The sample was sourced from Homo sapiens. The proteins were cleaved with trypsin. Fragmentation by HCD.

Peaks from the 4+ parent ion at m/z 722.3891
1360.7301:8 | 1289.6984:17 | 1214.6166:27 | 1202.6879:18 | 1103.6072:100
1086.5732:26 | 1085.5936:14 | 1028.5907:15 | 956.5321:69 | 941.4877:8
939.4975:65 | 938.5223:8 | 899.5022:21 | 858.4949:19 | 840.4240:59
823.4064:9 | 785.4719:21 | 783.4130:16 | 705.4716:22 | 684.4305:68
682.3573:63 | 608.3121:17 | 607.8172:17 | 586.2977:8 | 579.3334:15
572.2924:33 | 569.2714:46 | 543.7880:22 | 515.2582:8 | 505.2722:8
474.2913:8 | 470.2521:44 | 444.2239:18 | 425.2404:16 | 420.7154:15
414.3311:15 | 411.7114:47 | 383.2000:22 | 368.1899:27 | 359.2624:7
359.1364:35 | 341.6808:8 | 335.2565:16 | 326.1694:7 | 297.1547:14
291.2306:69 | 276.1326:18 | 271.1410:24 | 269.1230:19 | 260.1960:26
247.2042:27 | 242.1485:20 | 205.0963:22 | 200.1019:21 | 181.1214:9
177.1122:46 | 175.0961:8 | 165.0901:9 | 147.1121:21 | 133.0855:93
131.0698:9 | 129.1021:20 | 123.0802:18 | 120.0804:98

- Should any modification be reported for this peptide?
  Yes. The peptide carries the following: oxidation on M2.

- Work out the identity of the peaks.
  - 147.11: y1 +K
- 260.20: y2 +I
- 359.26: y3 +V
- 474.29: y4 +D
- 684.43: y6 +PL
- 785.47: y7 +T
- 899.50: y8 +N
- 956.53: y9 +G
- 1103.61: y10 +F
- 1202.69: y11 +V
- 1289.70: y12 +S
- 1360.73: y13 +A
- 359.14: b3 +PM[Oxidation]N
- 569.27: b5 +PL
- 682.36: b6 +I
- 783.41: b7 +T
- 840.42: b8 +G
- 939.50: b9 +V
- 1086.57: b10 +F
- 1214.62: b12 +GA
- 129.10: y1-H2O
- 938.52: y9-H2O
- 470.25: y9-NH3²⁺
- 1085.59: y10-H2O
- 543.79: y10-NH3²⁺
- 505.27: b5-CH4SO
- 823.41: b8-NH3
- 200.10: int(AGA)
- 205.10: int(FG)
- 242.15: int(GAI)
- 271.14: int(AGAA)
- 276.13: int(FGA)
- 326.17: int(PLD)
- 425.24: int(PLDV)
- 120.08: Imm-F

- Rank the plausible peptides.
  PM[Oxidation]NPLITGVFGAIAGAASVFGNTPLDVIK 0.99